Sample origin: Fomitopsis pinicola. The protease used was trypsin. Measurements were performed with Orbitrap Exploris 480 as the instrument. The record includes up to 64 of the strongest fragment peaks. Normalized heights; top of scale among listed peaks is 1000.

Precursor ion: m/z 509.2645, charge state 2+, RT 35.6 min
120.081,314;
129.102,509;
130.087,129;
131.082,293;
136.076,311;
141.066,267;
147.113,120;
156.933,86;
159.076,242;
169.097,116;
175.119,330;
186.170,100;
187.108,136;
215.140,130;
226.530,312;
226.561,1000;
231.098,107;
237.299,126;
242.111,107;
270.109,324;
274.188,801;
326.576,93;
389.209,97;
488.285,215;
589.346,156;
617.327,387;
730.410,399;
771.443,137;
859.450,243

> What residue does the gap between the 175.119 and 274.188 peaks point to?
Measured gap 99.069 versus residue mass 99.068: a match to valine (V).

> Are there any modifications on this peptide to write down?
The answer is no.

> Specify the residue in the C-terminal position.
That is arginine (R).

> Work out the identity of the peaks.
131.082,a2
141.066,b2-H2O
159.076,b2
175.119,y1
231.098,int. TE
270.109,b3-H2O
274.188,y2
488.285,y4
617.327,y5
730.410,y6
859.450,y7

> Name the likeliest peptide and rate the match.
#1 GTELEVDVR 99%

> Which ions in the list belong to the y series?
y1, y2, y4, y5, y6 and y7.

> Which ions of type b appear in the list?
b2.